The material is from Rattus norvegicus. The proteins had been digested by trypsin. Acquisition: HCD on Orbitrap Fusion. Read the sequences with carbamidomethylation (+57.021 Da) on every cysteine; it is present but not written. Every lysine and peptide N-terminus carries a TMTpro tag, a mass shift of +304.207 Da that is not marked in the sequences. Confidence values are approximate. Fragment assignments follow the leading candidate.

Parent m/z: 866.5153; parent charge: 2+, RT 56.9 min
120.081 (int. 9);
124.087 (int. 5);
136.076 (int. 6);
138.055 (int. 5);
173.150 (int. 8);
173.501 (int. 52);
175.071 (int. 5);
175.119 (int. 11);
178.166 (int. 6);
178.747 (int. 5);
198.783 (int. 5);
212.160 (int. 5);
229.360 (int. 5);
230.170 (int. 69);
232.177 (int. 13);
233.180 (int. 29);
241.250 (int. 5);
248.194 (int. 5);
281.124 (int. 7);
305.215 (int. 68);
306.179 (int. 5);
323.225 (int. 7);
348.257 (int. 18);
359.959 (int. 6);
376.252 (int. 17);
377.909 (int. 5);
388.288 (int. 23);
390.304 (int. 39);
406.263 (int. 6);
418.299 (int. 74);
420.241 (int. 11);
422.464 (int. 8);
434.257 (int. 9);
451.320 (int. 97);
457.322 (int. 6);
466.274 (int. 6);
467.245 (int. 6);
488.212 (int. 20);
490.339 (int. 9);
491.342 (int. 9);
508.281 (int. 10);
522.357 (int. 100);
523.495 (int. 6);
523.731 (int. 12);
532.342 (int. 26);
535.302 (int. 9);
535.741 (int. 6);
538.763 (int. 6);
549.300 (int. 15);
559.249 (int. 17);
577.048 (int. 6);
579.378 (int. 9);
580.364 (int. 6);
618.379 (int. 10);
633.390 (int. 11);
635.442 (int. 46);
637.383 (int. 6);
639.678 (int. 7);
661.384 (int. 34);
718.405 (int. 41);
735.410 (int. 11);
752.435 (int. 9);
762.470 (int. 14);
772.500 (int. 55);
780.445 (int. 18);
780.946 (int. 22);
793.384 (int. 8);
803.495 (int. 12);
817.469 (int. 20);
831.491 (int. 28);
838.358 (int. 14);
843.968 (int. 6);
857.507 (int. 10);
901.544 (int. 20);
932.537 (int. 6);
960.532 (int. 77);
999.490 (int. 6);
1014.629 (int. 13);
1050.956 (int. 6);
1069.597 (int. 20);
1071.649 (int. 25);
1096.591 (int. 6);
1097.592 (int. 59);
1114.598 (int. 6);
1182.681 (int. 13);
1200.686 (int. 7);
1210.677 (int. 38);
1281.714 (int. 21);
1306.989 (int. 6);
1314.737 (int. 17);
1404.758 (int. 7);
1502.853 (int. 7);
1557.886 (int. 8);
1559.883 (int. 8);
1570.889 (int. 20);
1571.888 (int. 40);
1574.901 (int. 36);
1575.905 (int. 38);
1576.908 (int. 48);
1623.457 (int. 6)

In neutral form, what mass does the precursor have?
Using (m/z − 1.00728) × 2, the mass is 1731.016 Da.

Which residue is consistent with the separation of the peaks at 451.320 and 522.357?
The step is 71.037; alanine (A) has residue mass 71.037 and matches it.

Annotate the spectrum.
522.357: y2, 451.320: y1, 960.532: b6, 418.299: b1, 305.215: whole tag, 1097.592: b7, 772.500: y4, 635.442: y3, 718.405: b4, 390.304: a1, 1210.677: b8, 661.384: b3, 831.491: b5, 532.342: b2, 1071.649: y7, 1281.714: b9, 901.544: y5, 1069.597: a7, 1314.737: y9, 549.300: b7(2+), 1014.629: y6, 1182.681: y8-H2O, 803.495: a5, 633.390: a3, 857.507: parent-H2O(2+), 1200.686: y8, 932.537: a6

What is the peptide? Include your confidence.
INEGLEHLAK, 99%

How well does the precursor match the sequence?
Theoretical m/z 866.5161; mass error -0.9 ppm.

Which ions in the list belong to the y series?
y1, y2, y3, y4, y5, y6, y7, y8 and y9.

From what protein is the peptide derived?
Gamma-soluble NSF attachment protein (Napg, A6IXL2), residues 6 to 15; the same sequence is also encoded elsewhere (other genes: 1).